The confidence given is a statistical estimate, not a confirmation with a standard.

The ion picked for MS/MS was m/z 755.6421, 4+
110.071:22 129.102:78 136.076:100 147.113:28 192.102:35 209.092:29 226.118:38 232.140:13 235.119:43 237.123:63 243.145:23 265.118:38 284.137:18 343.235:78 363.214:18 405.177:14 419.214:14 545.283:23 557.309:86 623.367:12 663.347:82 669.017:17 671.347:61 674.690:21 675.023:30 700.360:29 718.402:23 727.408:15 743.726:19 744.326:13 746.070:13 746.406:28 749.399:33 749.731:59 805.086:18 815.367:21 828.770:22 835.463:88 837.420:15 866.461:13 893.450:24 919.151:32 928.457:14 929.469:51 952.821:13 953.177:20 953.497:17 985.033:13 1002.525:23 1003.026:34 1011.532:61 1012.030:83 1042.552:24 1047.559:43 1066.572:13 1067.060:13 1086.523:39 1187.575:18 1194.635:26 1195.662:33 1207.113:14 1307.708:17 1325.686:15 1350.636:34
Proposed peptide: YTGTIASGHYAIDPHKIFPIHNGADPVK - almost certain, 99%
Elemental formula: C139H207N37O39 | Monoisotopic mass: 3018.5352 Da | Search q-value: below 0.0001 | From protein: starch synthase (Amuc_1869, B2UN72) | Residues: 219-246 | Protein's organism: Akkermansia muciniphila | Observed mass: 3018.539 Da
Peak annotations: imm. Y = 136.076, y_15²⁺ = 835.463, y_15³⁺ = 557.309, y_3 = 343.235, y_1-H2O = 129.102, a_2 = 237.123, int(PH) = 235.119, y_10 = 1047.559, b_2 = 265.118, b_13 = 1350.636, y_26³⁺ = 919.151, y_7 = 700.360, y_1 = 147.113, y_11 = 1194.635, y_13²⁺ = 718.402, imm. H = 110.071, y_23³⁺ = 828.770, int(PHK) = 363.214, y_22³⁺ = 805.086, y_12 = 1307.708, y_8 = 837.420, y_22²⁺ = 1207.113, b_4-H2O = 405.177, y_8²⁺ = 419.214, y_27³⁺ = 952.821, y_24³⁺ = 866.461, y_19²⁺ = 1066.572, y_18²⁺ = 985.033, int(PHKIF) = 623.367
Likely also present: GKPWISDGIPIDGR (2+, m/z 755.91): y_2 = 232.140, y_7 = 727.408, y_9 = 929.469, y_10 = 1042.552, y_12 = 1325.686

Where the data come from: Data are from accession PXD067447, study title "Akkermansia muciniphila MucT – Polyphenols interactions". Sample organism: Akkermansia muciniphila ATCC BAA-835. Recorded for this sample: strain: MucT (ATCC BAA-835); material: cells; medium: basal medium; treatment: vehicle control; time: 12 h. Proteins were digested with trypsin. Peptides were fragmented with HCD and the spectra were recorded on Orbitrap Exploris 480.